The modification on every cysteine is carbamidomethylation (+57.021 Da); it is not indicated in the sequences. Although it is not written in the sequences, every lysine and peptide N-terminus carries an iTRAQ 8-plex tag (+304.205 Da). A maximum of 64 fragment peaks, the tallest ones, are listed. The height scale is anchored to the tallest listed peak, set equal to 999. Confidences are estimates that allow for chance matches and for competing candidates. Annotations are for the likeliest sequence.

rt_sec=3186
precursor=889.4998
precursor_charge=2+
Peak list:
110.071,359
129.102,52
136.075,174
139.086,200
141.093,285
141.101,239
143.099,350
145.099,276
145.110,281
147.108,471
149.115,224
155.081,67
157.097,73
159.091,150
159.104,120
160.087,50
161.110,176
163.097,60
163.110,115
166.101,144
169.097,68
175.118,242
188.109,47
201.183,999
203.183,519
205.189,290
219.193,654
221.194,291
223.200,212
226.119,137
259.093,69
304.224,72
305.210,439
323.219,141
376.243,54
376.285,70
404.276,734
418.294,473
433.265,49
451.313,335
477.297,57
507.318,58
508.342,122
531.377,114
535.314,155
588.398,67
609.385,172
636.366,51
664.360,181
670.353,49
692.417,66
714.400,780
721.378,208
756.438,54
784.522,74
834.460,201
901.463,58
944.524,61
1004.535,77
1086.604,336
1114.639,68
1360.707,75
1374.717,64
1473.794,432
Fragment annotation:
  404.276 b(1)
  305.210 intact tag
  451.313 y(1)
  721.378 b(4)
  834.460 b(5)
  664.360 b(3)
  609.385 y(3)
  535.314 b(2)
  508.342 y(2)
  1004.535 b(7)-H2O
  376.285 a(1)
  1114.639 y(8)
  1374.717 y(10)
  944.524 y(6)
  507.318 a(2)
  756.438 y(4)
  636.366 a(3)
Call: VMEGITSFTGK
Estimated probability: 99%
Also possible: none
Modifications: only the fixed ones
Molecular formula: C65[13C]14H132N18[15N]2O23S
Monoisotopic mass: 1776.9905 Da
Precursor mass error: -3.1 ppm
Intensity explained: 23%
Bonds covered: 9 of 10
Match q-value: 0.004
From protein: Uncharacterized protein (PCOR1329_LOCUS76296, A0ABN9XFL0)
Residues: 175-185
Observed mass: 1776.985 Da
Residues whose order the peaks leave open: T6-S7

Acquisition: The sample originates from Prorocentrum donghaiense. Sample conditions: material: cells; medium: K medium in filtered seawater (30 psu); itraq mix: 19, 22, 25 and 28 °C, two biological replicates each. Peptides were produced with trypsin as the protease. Instrument: Q Exactive; fragmentation: HCD.